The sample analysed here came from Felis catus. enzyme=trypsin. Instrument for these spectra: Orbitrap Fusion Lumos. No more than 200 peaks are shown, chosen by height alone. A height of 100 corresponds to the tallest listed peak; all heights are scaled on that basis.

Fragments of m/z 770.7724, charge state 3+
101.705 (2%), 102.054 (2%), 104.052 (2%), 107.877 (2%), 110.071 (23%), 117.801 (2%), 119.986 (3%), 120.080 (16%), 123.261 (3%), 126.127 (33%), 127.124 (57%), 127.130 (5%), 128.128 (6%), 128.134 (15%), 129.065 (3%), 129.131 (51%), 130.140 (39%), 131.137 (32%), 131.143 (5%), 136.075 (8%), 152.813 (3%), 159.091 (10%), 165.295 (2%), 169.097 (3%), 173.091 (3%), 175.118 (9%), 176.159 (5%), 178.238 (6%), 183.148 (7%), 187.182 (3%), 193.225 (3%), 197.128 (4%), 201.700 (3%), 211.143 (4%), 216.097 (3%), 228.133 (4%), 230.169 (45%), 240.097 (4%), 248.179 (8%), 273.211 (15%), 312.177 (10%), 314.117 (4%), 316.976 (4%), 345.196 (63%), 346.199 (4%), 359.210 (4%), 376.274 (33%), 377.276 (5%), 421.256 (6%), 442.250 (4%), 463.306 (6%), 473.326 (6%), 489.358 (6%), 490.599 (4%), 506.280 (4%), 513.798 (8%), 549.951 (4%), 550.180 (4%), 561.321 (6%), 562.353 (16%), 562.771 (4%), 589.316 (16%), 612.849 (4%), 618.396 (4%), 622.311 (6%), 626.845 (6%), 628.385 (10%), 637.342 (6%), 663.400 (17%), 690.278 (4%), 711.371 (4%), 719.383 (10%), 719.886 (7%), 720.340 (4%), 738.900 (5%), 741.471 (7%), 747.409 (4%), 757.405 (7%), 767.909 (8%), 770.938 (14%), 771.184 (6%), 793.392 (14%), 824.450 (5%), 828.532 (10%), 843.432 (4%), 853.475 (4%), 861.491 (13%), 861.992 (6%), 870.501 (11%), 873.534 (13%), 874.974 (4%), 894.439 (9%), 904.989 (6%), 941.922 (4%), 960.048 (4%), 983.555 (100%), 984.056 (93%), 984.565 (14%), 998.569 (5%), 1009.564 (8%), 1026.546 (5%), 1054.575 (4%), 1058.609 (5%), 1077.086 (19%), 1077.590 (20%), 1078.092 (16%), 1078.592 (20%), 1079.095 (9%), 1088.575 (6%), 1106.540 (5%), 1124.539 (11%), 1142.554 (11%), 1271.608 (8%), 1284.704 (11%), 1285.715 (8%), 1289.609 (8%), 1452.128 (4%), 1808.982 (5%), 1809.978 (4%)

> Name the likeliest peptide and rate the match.
(+229.16)-DPFPALRPEANPLTWK(+229.16), 99%

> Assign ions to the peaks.
983.56 -> y15^2, 984.06 -> y15^2+i, 345.20 -> b1, 127.12 -> reporter ion, 129.13 -> reporter ion, 230.17 -> whole tag, 130.14 -> reporter ion, 126.13 -> reporter ion, 376.27 -> y1, 131.14 -> reporter ion, 663.40 -> y3, 562.35 -> y2, 120.08 -> Imm-F, 589.32 -> b3, 128.13 -> reporter ion, 984.57 -> y15^2+2i, 861.49 -> y13^2, 873.53 -> y5, 1284.70 -> y9, 719.38 -> b11^2, 159.09 -> Imm-W, 1009.56 -> b7-17, 767.91 -> b12^2, 1285.72 -> y9+i, 513.80 -> b7^2, 719.89 -> b11^2+i, 757.41 -> b5, 183.15 -> int PL-28, 861.99 -> y13^2+i, 561.32 -> a3, 128.13 -> reporter ion, 626.85 -> b9^2, 377.28 -> y1+i, 824.45 -> b13^2, 1058.61 -> y7, 127.13 -> reporter ion, 131.14 -> reporter ion, 346.20 -> b1+i, 442.25 -> b2, 874.97 -> b14^2, 211.14 -> int PL, 169.10 -> int PA, 102.05 -> Imm-E